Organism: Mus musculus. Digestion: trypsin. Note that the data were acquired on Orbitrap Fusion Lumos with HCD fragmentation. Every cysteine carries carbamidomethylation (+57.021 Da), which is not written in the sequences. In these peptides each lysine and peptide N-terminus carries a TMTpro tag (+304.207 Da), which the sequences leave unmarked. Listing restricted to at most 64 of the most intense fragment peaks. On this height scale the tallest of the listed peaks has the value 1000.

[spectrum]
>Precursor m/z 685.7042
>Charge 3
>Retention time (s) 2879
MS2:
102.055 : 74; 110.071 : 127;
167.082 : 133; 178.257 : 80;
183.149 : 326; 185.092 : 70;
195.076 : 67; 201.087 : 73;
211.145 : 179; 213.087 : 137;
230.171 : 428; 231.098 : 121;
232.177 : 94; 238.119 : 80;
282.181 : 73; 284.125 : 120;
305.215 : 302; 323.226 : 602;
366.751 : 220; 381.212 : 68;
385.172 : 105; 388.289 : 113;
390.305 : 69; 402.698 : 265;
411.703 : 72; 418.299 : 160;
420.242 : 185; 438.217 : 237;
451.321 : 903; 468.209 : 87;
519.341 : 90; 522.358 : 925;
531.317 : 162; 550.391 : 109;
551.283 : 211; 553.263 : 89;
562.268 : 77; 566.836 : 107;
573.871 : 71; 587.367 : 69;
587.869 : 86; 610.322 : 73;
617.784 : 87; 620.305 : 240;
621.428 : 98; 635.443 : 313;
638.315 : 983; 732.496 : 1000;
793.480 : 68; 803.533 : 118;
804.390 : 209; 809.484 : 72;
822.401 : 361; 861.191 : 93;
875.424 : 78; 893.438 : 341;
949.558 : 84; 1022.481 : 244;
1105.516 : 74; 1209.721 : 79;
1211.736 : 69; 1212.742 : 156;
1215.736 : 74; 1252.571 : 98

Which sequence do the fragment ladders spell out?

The neutral mass calculated from the precursor m/z 685.7042 and charge 3+ is 2054.091 Da.

From a start of water plus a proton (19.018), the y ions read from the C-terminal end:
y1 451.321: +432.303 = K(+304.21)
y2 522.358: +71.037 = A
y3 635.443: +113.085 = L/I
y4 732.496: +97.053 = P
y5 803.533: +71.037 = A
Whole peptide (MH+) minus the last y ion: 1251.57 = an unassigned stretch

b-ion series, N-terminus onward, starting at 1.007 (a proton):
b1 420.242: +419.235 = D with the terminal +304.21
b2 551.283: +131.041 = M
b3 638.315: +87.032 = S
b5 822.401: +184.086 = a mass that would fit P + S
b6 893.438: +71.037 = A
b7 1022.481: +129.043 = E
b9 1252.571: +230.090 = a mass that would fit E + T, or M + V

Sequence with mass gaps: DMS(184.086 Da)AE(230.090 Da)APLAK. Leu and Ile weigh the same, so both are written L.

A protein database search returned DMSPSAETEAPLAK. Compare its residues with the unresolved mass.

The gap of 184.086 is PS, calculated 184.085.
The gap of 230.090 is TE, calculated 230.090.
The whole peptide comes to 2054.085 Da, against 2054.091 measured.

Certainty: 99%
Fragment annotation:
| m/z | ion |
|---|---|
| 732.496 | y4 |
| 638.315 | b3 |
| 522.358 | y2 |
| 451.321 | y1 |
| 822.401 | b5 |
| 893.438 | b6 |
| 183.149 | int. PL-CO |
| 635.443 | y3 |
| 305.215 | tag ion |
| 1022.481 | b7 |
| 620.305 | b3-H2O |
| 366.751 | y4^2 |
| 551.283 | b2 |
| 804.390 | b5-H2O |
| 420.242 | b1 |
| 211.145 | int. PL |
| 213.087 | int. ET-H2O |
| 167.082 | int. SP-H2O |
| 231.098 | int. ET |
| 803.533 | y5 |
| 385.172 | int. PSAE |
| 1252.571 | b9 |
| 875.424 | b6-H2O |
| 1105.516 | b8-H2O |
| 102.055 | imm(E) |
| 201.087 | int. AE |
| 282.181 | int. APL |
| 610.322 | a3 |
| 185.092 | int. SP |